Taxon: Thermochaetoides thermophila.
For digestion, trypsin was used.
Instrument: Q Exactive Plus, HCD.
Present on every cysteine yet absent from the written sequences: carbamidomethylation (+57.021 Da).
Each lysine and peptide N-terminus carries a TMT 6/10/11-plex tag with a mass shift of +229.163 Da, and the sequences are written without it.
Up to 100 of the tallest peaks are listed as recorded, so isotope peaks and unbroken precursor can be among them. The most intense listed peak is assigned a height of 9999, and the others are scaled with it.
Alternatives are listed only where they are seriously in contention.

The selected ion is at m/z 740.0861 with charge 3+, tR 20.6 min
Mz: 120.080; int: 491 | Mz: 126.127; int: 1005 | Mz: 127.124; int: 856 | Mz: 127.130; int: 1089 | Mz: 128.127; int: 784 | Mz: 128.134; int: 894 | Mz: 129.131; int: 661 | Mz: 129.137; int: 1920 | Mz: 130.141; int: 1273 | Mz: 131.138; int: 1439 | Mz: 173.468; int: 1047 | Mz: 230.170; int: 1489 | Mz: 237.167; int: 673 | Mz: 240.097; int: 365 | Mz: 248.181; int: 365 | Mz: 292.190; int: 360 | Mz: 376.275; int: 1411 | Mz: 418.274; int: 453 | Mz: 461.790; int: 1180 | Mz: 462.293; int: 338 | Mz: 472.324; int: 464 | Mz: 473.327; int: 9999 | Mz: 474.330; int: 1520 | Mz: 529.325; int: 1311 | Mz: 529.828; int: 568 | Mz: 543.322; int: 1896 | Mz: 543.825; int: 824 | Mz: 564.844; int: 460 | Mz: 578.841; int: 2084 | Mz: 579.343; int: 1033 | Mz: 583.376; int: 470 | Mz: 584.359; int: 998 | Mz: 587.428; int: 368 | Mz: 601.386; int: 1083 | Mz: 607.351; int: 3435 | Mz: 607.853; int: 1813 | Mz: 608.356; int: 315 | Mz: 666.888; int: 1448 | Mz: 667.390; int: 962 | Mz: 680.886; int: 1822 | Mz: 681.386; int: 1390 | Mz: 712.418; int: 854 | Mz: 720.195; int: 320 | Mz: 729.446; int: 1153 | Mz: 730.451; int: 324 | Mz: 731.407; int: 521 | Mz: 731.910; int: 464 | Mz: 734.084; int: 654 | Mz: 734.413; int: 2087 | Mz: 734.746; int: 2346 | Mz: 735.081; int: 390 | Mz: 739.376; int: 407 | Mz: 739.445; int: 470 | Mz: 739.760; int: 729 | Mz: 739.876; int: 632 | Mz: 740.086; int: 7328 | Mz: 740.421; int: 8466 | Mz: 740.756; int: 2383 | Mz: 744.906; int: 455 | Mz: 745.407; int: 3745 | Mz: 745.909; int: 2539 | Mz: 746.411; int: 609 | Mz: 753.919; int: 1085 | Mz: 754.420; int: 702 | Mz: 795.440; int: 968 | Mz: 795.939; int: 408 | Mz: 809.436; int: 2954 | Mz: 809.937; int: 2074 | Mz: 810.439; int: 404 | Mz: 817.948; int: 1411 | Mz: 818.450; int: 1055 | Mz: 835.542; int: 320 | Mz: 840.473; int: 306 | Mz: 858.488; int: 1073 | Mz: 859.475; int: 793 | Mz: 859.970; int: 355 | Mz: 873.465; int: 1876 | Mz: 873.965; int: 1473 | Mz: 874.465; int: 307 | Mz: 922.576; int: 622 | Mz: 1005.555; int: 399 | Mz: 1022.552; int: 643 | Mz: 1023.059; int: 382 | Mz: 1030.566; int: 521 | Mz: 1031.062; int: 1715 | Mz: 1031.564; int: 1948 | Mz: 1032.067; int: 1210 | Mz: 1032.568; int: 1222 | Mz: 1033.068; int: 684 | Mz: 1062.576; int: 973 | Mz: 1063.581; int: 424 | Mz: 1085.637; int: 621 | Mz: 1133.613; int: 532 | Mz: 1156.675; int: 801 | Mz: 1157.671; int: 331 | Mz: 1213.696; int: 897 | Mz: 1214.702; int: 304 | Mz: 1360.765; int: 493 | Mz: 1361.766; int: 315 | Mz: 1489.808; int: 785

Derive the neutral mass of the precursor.
2217.236 Da = 3 × (m/z − 1.00728).

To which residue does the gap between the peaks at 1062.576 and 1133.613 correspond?
The distance between the peaks is 71.037, which fits the residue mass of alanine (A), 71.037.

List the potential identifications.
KTFSYAGFEQQPK (99%)

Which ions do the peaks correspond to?
376.275 y1 +K, 473.327 y2 +P, 237.167 y2^2, 601.386 y3 +Q, 729.446 y4 +Q, 858.488 y5 +E, 1005.555 y6 +F, 1062.576 y7 +G, 1133.613 y8 +A, 587.428 b1 +K, 835.542 b3 +TF, 418.274 b3^2, 922.576 b4 +S, 461.790 b4^2, 1085.637 b5 +Y, 543.322 b5^2, 1156.675 b6 +A, 578.841 b6^2, 1213.696 b7 +G, 607.351 b7^2, 1360.765 b8 +F, 680.886 b8^2, 1489.808 b9 +E, 745.407 b9^2, 809.436 b10^2 +Q, 873.465 b11^2 +Q, 583.376 y3-H2O, 584.359 y3-NH3, 712.418 y4-NH3, 840.473 y5-H2O, 734.084 parent-H2O^3, 734.413 parent-NH3^3, 740.086 parent^3, 120.080 immonium F, 230.170 intact tag, 126.127 tag reporter, 127.124 tag reporter, 127.130 tag reporter, 128.127 tag reporter, 128.134 tag reporter, 129.131 tag reporter, 129.137 tag reporter, 130.141 tag reporter, 131.138 tag reporter, 462.293 b4^2 13C, 474.330 y2 13C, 543.825 b5^2 13C, 579.343 b6^2 13C, 607.853 b7^2 13C, 608.356 b7^2 13C2, 681.386 b8^2 13C, 730.451 y4 13C, 734.746 parent-NH3^3 13C, 735.081 parent-NH3^3 13C2, 740.421 parent^3 13C, 740.756 parent^3 13C2, 745.909 b9^2 13C, 746.411 b9^2 13C2, 809.937 b10^2 13C, 810.439 b10^2 13C2, 873.965 b11^2 13C, 874.465 b11^2 13C2, 1063.581 y7 13C, 1157.671 b6 13C, 1214.702 b7 13C, 1361.766 b8 13C